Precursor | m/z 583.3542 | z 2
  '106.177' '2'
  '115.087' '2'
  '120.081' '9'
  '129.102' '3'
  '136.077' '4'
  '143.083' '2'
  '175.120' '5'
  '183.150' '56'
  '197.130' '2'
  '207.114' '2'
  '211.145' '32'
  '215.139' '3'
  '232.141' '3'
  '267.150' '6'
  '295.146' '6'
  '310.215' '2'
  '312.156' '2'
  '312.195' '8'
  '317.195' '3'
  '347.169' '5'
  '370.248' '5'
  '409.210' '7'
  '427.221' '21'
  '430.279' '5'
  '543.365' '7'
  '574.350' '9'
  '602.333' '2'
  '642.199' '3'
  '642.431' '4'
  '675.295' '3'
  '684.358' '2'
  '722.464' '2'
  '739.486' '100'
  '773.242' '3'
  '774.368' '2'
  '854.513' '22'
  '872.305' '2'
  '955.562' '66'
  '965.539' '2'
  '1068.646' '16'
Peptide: PLTDPVLLAAR (99%)
Formula: C53H92N14O15 | Monoisotopic mass: 1164.6867 Da | Backbone bonds with an ion: 9 of 10 | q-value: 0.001 | Protein: ATP-dependent 6-phosphofructokinase (pfkA, A0A8S0WH36) | Species: Acididesulfobacillus acetoxydans
Fragment matches: 175.120 [y1 +R]; 317.195 [y3 +AA]; 430.279 [y4 +L]; 543.365 [y5 +L]; 642.431 [y6 +V]; 739.486 [y7 +P]; 370.248 [y7^2]; 854.513 [y8 +D]; 955.562 [y9 +T]; 1068.646 [y10 +L]; 211.145 [b2 +PL]; 312.195 [b3 +T]; 427.221 [b4 +D]; 722.464 [y7-NH3]; 409.210 [b4-H2O]; 183.150 [a2]; 574.350 [p-H2O^2]; 115.087 [int. AA-CO]; 143.083 [int. AA]; 197.130 [int. PV]; 215.139 [int. LT]; 310.215 [int. PVL]; 312.156 [int. DPV]

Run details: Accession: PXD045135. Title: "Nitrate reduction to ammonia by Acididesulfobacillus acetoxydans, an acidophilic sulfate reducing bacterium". The sample comes from Acididesulfobacillus acetoxydans. Conditions of this sample: strain: DSM 29876; material: cells; medium: anoxic basal medium with glycerol and yeast extract; time: mid-exponential phase; treatment: nitrate as electron acceptor (20 mM nitrate). The peptides come from proteins digested with trypsin. The fragmentation method was HCD, and the measurements were made on Orbitrap Exploris 480.